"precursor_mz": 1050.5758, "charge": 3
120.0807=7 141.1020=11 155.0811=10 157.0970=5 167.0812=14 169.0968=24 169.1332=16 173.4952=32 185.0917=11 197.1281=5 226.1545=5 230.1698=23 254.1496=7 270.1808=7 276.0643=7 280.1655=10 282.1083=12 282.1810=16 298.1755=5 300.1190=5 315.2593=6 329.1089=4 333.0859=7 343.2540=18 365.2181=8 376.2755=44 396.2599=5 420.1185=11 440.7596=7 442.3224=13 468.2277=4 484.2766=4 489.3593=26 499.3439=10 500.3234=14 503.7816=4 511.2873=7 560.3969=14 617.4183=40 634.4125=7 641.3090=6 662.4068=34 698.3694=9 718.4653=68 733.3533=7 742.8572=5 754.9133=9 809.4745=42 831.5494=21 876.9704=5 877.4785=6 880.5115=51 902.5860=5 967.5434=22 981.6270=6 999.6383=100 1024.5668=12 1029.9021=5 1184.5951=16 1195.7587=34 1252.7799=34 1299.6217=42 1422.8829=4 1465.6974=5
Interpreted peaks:
376.2755	y1
489.3593	y2
560.3969	y3
617.4183	y4
718.4653	y5
831.5494	y6
902.5860	y7
999.6383	y8
500.3234	y8++
1195.7587	y10
1252.7799	y11
1422.8829	y13
343.2540	b1
442.3224	b2
499.3439	b3
662.4068	b4
809.4745	b5
880.5115	b6
967.5434	b7
1024.5668	b8
1184.5951	b9
1299.6217	b10
981.6270	y8-H2O
1465.6974	b12-H2O
315.2593	a1
634.4125	a4
141.1020	internal PA-CO
155.0811	internal GP
157.0970	internal VG
167.0812	internal PS-H2O
169.0968	internal PA
169.1332	internal PV-CO
185.0917	internal PS
197.1281	internal PV
254.1496	internal GPV
276.0643	internal C(+57.02)D
280.1655	internal PSI-H2O
282.1083	internal DPS-H2O
282.1810	internal PAI
298.1755	internal PSI
300.1190	internal DPS
333.0859	internal GC(+57.02)D
365.2181	internal PVPA
420.1185	internal SGC(+57.02)D
511.2873	internal PAITGA
120.0807	imm. F
230.1698	tag ion
Peptide: (+229.16)-IVGYFASGC(+57.02)DPSIMGIGPVPAITGALK(+229.16)
Est. probability: 0.99
Mods: a TMT 6/10/11-plex tag on the N-terminus, carbamidomethylation on C9 and a TMT 6/10/11-plex tag on K27
Molecular formula: C138[13C]8H235N31[15N]2O39S2
Mass error: -0.5 ppm
Matched intensity: 88%
Cleavages seen: 21 of 26
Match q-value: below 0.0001
From protein: Acetyl-CoA acyltransferase 2 (ACAA2, A0A8D0NUH5)
Residues the ladder does not order: P11-M14, G15-I16, P18-V19

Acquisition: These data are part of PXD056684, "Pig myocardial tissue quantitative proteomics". Sample origin: Sus scrofa domesticus. Recorded for this sample: strain: Large White; material: myocardial tissue. The proteins had been digested by trypsin. Note that the data were acquired on Orbitrap Fusion with HCD fragmentation.